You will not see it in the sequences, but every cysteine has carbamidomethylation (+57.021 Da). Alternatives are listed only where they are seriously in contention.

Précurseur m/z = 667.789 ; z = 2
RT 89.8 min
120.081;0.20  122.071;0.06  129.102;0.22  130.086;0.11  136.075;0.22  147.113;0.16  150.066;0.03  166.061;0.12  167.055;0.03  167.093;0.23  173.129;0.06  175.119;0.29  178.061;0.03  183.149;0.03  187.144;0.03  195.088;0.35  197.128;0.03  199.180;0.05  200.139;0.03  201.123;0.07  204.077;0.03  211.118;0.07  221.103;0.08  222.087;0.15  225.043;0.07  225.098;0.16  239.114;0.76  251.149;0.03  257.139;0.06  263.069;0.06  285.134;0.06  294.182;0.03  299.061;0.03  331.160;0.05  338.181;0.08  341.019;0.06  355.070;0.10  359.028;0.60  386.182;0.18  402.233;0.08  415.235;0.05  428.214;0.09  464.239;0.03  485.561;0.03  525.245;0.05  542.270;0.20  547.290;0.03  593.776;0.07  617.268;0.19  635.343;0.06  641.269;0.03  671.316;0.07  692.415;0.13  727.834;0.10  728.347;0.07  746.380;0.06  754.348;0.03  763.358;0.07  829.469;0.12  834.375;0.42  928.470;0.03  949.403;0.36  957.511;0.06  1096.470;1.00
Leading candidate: THFDYQ[Deamidated]FGYR, 99%
Modified residues: deamidation on Q6 | Calculated monoisotopic mass: 1333.5728 Da | Residues whose order the peaks leave open: F7-G8
Matched peaks: Imm-F at 120.081, Imm-Y at 136.075, y1 at 175.119, a2 at 211.118, b2-H2O at 221.103, b2 at 239.114, internal-HF-CO at 257.139, internal-HF at 285.134, y2 at 338.181, b3 at 386.182, y4-NH3 at 525.245, y4 at 542.270, y9++ at 617.268, y5 at 671.316, y6 at 834.375, y7 at 949.403, y8 at 1096.470

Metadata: Biological source: Homo sapiens. Sample details: run type: fraction series; strain: HEK293; material: cells; dose: 250 µg peptide; fraction: 06. The digest was prepared with trypsin. For these spectra the fragmentation method was HCD.